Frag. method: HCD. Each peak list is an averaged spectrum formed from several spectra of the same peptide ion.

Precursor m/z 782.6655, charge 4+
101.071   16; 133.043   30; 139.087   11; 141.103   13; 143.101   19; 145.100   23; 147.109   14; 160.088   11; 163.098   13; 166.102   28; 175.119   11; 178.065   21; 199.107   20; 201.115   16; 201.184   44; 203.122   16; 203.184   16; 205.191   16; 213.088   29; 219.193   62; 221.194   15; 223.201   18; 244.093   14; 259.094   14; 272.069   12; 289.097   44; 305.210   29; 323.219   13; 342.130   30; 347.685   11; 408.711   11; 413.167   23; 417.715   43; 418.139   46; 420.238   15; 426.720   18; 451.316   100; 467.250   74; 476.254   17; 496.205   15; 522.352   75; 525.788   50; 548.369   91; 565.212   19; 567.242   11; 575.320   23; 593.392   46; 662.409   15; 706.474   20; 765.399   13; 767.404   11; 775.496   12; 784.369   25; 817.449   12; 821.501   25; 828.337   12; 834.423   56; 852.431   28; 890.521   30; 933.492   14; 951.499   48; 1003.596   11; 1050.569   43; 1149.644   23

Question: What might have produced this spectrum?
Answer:
#1 [iTRAQ8plex]-SSNTASVVVLC[Carbamidomethyl]TAPDEATAQDLAAK[iTRAQ8plex] - 0.99

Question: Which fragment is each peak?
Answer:
* 451.32 = y1
* 522.35 = y2
* 593.39 = y3
* 706.47 = y4
* 821.50 = y5
* 767.40 = y12^2
* 765.40 = b5
* 852.43 = b6
* 951.50 = b7
* 1050.57 = b8
* 1149.64 = b9
* 834.42 = b6-H2O
* 342.13 = int. PDE
* 413.17 = int. APDE
* 101.07 = Imm-Q
* 133.04 = Imm-C(cam)
* 305.21 = intact tag

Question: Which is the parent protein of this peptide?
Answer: Divalent-cation tolerance protein CutA (cutA, P69488), residues 6 to 30.

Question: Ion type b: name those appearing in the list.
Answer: b5, b6, b7, b8 and b9.